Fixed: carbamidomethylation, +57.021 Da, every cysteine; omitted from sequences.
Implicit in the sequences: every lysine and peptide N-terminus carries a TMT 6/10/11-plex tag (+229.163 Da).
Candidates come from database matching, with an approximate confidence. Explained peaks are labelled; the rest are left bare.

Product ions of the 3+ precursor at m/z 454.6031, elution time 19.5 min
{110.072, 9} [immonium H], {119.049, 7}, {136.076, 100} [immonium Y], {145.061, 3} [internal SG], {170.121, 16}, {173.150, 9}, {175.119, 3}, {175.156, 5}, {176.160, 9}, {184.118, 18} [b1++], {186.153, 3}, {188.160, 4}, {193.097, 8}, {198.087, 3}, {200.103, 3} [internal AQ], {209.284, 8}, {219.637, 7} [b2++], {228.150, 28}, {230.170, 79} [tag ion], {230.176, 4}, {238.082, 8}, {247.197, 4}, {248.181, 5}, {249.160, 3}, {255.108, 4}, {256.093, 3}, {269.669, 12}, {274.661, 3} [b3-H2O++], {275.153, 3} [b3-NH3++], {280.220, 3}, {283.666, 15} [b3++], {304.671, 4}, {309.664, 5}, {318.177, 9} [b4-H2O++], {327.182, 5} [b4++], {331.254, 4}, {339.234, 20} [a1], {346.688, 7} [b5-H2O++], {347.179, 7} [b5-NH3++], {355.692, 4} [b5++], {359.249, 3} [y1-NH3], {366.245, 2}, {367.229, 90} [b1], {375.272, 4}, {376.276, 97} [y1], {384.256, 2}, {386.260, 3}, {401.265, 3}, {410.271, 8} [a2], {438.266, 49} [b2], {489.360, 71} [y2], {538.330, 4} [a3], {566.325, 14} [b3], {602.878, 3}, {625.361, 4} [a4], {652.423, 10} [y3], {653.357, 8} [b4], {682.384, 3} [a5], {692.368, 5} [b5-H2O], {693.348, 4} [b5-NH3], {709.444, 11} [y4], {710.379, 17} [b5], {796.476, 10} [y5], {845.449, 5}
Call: HAQSGYLK (confidence 99%)
Mods: only the fixed ones | Monoisotopic mass: 1360.7869 Da | Precursor error: +0.4 ppm | Matched intensity: 79% | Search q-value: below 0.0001 | From protein: Syntaxin-16 (STX16, O14662) | Protein's organism: Homo sapiens | Observed mass: 1360.787 Da | Residues the ladder does not order: none

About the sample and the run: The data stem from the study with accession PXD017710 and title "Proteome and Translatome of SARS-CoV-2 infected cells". The sample originates from Homo sapiens. The proteins had been digested by trypsin. Instrument: Q Exactive HF (fragmentation by HCD).